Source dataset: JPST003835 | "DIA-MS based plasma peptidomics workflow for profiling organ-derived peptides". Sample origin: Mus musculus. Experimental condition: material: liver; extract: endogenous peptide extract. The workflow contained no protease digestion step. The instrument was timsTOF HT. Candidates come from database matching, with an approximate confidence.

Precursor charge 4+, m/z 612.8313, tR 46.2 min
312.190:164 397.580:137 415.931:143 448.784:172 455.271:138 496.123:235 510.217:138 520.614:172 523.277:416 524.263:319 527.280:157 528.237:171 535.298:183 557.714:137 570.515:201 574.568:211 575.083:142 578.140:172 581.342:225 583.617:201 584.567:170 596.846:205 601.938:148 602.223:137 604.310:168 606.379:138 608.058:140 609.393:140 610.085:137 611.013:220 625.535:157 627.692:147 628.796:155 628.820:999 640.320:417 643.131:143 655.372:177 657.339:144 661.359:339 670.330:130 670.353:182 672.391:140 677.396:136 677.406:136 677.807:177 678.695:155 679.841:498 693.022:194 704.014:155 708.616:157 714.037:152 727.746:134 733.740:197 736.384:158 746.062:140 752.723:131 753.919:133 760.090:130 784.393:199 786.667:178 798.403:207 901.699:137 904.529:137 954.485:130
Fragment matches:
y10++	628.820
y13++	784.393
y13+++	523.277
b5+	640.320
b10++	596.846
y11-H2O++	670.330
b4-NH3+	510.217
PLT internal	312.190
What it could be: {"NHFQIKLPLTPPNWKSFLMH": "30%"}
Measured neutral mass: 2447.296 Da